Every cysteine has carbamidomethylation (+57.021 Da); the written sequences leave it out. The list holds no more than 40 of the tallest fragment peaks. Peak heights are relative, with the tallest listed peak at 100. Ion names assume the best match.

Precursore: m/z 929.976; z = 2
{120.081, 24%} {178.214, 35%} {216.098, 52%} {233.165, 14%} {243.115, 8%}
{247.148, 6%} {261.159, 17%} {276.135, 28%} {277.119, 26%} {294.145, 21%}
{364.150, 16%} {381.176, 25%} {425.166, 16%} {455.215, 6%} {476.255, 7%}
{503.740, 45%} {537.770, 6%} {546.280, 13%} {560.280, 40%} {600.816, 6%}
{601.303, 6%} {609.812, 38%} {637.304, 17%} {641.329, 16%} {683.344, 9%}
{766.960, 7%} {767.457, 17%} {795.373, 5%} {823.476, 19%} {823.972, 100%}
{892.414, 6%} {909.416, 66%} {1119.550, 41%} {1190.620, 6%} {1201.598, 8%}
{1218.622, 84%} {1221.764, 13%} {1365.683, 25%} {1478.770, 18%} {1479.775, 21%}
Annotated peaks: y2 +QF = 294.15; y3 +S = 381.18; y5 +FL = 641.33; b6 = 637.30; b8 +GT = 795.37; b9 +N = 909.42; b9 2+ = 455.22; b10 2+ +P = 503.74; b11 +L = 1119.55; b11 2+ = 560.28; b12 +V = 1218.62; b12 2+ = 609.81; b13 +F = 1365.68; b13 2+ = 683.34; b14 +L = 1478.77; y2-H2O = 276.14; y2-NH3 = 277.12; y3-NH3 = 364.15; y4-H2O = 476.26; b12-NH3 = 1201.60; b12-NH3 2+ = 601.30; a12 = 1190.62; int. TN = 216.10; int. FL-CO = 233.17; int. VF = 247.15; int. FL = 261.16; imm. F = 120.08; b14 M+1 = 1479.78
Proposed sequence: HSNLGQGTNPLVFLSQF
Conf.: 0.99
Modified residues: none | Chemical formula: C84H127N23O25 | Calculated monoisotopic mass: 1857.9373 Da | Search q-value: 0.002 | Peptide ends: one end was not made by the enzyme

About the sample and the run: The instrument was Orbitrap Fusion ETD, and the fragmentation method was HCD. The sample consists of synthetic peptides.